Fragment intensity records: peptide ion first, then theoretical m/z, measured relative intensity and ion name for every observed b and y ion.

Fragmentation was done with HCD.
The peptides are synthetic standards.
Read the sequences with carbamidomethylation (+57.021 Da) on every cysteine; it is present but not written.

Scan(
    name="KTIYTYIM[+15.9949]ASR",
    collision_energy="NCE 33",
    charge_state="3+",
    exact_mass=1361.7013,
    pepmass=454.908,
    mass_to_charge=np.array([175.12,230.15,240.62,262.15,297.16,333.19,343.23,480.22,506.30,593.31,607.34,756.37,770.41,857.42,883.49]),
    i=np.array([14,3,3,12,12,59,6,100,11,31,25,5,28,1,5]),
    label=["y1","b2","y4^2","y2","y5^2","y3","b3","y4","b4","y5","b5","y6","b6","y7","b7"]
)

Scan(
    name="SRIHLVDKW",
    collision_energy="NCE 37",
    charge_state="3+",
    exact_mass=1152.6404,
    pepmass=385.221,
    mass_to_charge=np.array([205.10,244.14,247.65,304.19,333.19,353.72,357.22,411.24,448.22,494.28,547.29,607.37,706.44,821.46]),
    i=np.array([6,36,22,9,13,2,12,6,7,100,3,16,3,6]),
    label=["y1","b2","b4^2","b5^2","y2","b6^2","b3","b7^2","y3","b4","y4","b5","b6","b7"]
)

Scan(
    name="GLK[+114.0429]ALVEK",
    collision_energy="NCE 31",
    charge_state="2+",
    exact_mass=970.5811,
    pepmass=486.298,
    mass_to_charge=np.array([147.11,171.11,276.16,348.72,375.22,401.25,413.25,457.79,484.29,488.31,559.34,597.37,696.44,801.48,825.48,914.57]),
    i=np.array([72,20,22,2,22,20,28,100,9,19,56,18,15,37,6,3]),
    label=["y1","b2","y2","b6^2","y3","y6^2","b3","y7^2","b4","y4","y5","b5","b6","y6","b7","y7"]
)

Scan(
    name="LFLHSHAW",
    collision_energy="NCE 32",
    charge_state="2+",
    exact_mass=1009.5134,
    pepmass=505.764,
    mass_to_charge=np.array([205.10,261.16,276.13,319.15,368.20,375.69,403.72,413.19,449.22,500.23,511.30,598.33,637.28,735.39,750.37,806.43,897.44]),
    i=np.array([100,88,41,46,39,36,8,49,39,57,11,13,88,17,64,15,29]),
    label=["y1","b2","y2","y5^2","b6^2","y6^2","b7^2","y3","y7^2","y4","b4","b5","y5","b6","y6","b7","y7"]
)

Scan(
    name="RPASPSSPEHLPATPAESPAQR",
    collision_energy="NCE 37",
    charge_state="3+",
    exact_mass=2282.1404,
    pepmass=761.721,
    mass_to_charge=np.array([175.12,390.70,412.23,428.22,471.27,523.75,558.30,562.79,580.30,596.32,683.35,687.34,758.38,855.43,863.43,909.44,956.48,1027.52,1046.50,1124.57,1159.59,1237.65]),
    i=np.array([10,3,4,4,8,62,18,2,9,4,22,7,7,44,3,94,8,8,14,100,8,5]),
    label=["y1","b8^2","b4","y8^2","y4","b10^2","y5","y11^2","b11^2","b6","b7","y6","y7","y8","b17^2","b9","y9","y10","b10","y11","b11","y12"]
)

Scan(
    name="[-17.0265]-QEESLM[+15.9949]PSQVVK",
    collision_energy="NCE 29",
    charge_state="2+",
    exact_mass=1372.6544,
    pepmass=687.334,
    mass_to_charge=np.array([147.11,241.08,246.18,345.25,370.12,402.72,457.16,459.26,473.31,560.34,570.24,657.39,717.28,804.43,917.51,1004.54]),
    i=np.array([9,11,5,4,8,5,18,1,2,3,10,100,5,28,5,2]),
    label=["y1","b2","y2","y3","b3","y7^2","b4","y8^2","y4","y5","b5","y6","b6","y7","y8","y9"]
)